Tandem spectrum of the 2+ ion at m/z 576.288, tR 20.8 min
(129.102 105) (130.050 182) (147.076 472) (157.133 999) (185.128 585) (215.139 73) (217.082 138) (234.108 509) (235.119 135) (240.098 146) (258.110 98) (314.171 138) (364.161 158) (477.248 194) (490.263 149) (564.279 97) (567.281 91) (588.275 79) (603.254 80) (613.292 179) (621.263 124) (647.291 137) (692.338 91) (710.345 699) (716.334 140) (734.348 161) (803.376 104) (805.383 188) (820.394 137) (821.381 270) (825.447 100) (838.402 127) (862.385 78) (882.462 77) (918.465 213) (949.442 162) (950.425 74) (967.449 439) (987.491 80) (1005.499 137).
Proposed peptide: ALEQPHEISQ [99%]
Modifications: none
Intensity explained: 83%
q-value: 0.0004
Observed mass: 1150.561 Da
Termini: one end was not made by the enzyme
Peaks accounted for: 157.133 a2, 710.345 y6, 185.128 b2, 234.108 y2, 147.076 y1, 967.449 y8, 821.381 y7-NH3, 918.465 b8, 477.248 internal PHEI, 805.383 b7, 130.050 y1-NH3, 613.292 y5, 949.442 y8-H2O, 364.161 internal PHE, 240.098 internal EQ-H2O, 217.082 y2-NH3, 314.171 b3, 820.394 y7-H2O, 1005.499 b9, 235.119 internal PH, 838.402 y7, 258.110 internal EQ, 564.279 internal PHEIS, 567.281 p-H2O(2+), 692.338 y6-H2O, 987.491 b9-H2O, 950.425 y8-NH3

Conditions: Spectra were recorded on Orbitrap Fusion ETD using HCD fragmentation. No biological sample was used; the peptides were synthesised.